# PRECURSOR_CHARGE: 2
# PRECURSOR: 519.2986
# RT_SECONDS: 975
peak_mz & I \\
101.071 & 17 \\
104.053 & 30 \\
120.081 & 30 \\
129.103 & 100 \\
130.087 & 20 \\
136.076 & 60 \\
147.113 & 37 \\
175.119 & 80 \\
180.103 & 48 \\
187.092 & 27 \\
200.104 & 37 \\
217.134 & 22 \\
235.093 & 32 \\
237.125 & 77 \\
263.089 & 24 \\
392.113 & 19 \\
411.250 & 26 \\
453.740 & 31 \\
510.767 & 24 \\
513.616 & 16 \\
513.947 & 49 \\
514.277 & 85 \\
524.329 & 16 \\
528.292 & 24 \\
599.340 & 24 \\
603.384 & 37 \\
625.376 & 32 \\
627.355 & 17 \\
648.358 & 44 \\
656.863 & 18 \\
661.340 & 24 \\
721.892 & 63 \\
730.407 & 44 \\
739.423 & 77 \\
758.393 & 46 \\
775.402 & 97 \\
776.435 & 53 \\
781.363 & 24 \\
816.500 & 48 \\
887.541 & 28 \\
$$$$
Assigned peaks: 175.12 [y1 +R], 411.25 [y3 +VH], 524.33 [y4 +I], 625.38 [y5 +T], 739.42 [y6 +N], 200.10 [b3 +AGA], 627.36 [b7], 101.07 [a2]
Matches:
1. AGAVNTIVHR (99%)
Molecular formula: C44H76N16O13
Mass error: +4.7 ppm
Bonds covered: 6 of 9
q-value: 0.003
Order not fixed by the main ion series: A1-A3, V8-H9

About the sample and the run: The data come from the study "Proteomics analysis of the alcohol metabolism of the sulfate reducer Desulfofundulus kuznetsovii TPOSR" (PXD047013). Organism(s): Desulfofundulus sp. TPOSR. The digesting enzyme was trypsin. Acquisition: HCD on Orbitrap Exploris 480.